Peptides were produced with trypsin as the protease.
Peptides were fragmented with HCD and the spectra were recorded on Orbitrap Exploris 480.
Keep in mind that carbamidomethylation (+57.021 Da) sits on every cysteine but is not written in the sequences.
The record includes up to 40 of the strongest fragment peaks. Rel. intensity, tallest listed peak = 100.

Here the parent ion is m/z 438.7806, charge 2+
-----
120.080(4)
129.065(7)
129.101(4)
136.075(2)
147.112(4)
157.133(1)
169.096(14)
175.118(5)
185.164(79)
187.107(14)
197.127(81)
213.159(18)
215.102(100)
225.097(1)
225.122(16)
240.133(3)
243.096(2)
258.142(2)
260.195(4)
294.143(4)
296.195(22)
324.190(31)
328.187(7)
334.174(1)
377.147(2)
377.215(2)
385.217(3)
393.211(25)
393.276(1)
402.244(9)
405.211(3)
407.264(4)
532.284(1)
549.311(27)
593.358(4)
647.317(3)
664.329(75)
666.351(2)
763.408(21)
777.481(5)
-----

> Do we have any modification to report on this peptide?
No, none to report.

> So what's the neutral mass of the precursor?
Taking the proton mass 1.00728 off the m/z and then multiplying by 2 gives 875.547 Da.

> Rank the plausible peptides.
VIASVFLK - very strong

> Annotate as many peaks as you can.
120.080 = F immonium; 129.101 = y1-18; 147.112 = y1; 185.164 = a2; 213.159 = b2; 240.133 = int. ASV-18; 258.142 = int. ASV; 260.195 = y2; 324.190 = y6-17^2; 334.174 = int. SVF; 405.211 = int. ASVF; 407.264 = y3; 593.358 = y5; 777.481 = y7

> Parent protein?
Double-stranded RNA-specific adenosine deaminase adr-2 (adr-2, Q22618), residues 151 to 158.